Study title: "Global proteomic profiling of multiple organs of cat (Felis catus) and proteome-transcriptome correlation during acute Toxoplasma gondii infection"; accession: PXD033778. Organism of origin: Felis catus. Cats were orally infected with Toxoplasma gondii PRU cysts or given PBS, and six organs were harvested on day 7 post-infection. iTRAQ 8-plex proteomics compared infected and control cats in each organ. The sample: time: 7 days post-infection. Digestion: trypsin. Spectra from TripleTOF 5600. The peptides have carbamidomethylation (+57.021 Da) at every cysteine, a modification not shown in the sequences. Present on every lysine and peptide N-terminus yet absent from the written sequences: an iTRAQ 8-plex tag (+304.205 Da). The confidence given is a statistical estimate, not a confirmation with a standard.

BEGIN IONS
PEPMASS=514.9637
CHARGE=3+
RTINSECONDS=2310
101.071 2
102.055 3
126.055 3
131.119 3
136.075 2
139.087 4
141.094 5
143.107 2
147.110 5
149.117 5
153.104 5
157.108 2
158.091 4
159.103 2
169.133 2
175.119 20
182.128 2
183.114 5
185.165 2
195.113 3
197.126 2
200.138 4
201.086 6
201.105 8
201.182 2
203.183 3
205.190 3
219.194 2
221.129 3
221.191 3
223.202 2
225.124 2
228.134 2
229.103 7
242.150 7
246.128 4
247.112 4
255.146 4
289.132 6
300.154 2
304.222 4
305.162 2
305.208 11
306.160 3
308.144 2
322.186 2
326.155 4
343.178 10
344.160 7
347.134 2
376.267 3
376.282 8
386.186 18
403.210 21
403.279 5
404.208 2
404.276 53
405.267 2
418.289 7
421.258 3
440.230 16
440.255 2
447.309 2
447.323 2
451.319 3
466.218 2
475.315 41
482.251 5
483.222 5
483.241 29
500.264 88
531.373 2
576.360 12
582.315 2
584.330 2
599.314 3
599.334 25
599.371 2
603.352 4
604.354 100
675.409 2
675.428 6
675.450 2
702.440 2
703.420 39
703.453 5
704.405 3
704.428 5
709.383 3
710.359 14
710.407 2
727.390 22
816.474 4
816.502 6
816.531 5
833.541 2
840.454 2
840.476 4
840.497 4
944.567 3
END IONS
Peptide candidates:
#1 VAEVLQVPPMR (99%)
Modified residues: only the fixed ones; Formula: C62[13C]7H119N18[15N]O18S; Precursor error: -13.8 ppm; Explained intensity: 72%; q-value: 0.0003; Measured neutral mass: 1541.869 Da; Residues whose order the peaks leave open: none
Assigned peaks: 175.119 is y1, 306.160 is y2, 403.210 is y3, 500.264 is y4, 599.334 is y5, 727.390 is y6, 840.476 is y7, 404.276 is b1, 475.315 is b2, 604.354 is b3, 703.420 is b4, 816.502 is b5, 944.567 is b6, 157.108 is y1-18, 158.091 is y1-17, 289.132 is y2-17, 386.186 is y3-17, 482.251 is y4-18, 483.241 is y4-17, 582.315 is y5-17, 710.359 is y6-17, 376.282 is a1, 447.323 is a2, 576.360 is a3, 675.428 is a4, 169.133 is int VP-28, 195.113 is int PP, 197.126 is int VP, 200.138 is int QV-28, 201.086 is int AE, 228.134 is int QV, 242.150 is int LQ, 300.154 is int AEV, 101.071 is Imm-Q, 102.055 is Imm-E, 305.208 is intact tag, 704.428 is b4 iso1